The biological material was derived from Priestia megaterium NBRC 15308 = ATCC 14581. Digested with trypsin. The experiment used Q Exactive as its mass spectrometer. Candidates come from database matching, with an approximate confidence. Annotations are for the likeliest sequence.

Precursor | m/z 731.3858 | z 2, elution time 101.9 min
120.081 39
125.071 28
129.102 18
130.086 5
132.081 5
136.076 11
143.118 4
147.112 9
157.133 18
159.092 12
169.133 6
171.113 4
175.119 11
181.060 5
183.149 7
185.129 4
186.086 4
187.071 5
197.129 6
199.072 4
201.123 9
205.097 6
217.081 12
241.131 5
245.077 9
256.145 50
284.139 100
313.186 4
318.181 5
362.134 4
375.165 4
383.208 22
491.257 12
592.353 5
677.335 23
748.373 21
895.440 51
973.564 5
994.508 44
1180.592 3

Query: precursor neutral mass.
Neutral mass: 1460.757 Da; formula: (m/z − 1.00728) × 2.

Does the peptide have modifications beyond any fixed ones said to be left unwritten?
Nope.

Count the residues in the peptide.
Residue count: 12.

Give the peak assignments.
120.081 -> immonium F, 157.133 -> a2, 159.092 -> immonium W, 175.119 -> y1, 185.129 -> b2, 318.181 -> internal VFA, 383.208 -> internal PWV, 491.257 -> y4, 677.335 -> y5, 748.373 -> y6, 895.440 -> y7, 994.508 -> y8, 1180.592 -> y9

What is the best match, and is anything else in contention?
AIPWVFAWTQSR [99%]

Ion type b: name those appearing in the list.
b2.

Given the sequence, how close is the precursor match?
m/z (calc) = 731.3855; error = +0.4 ppm.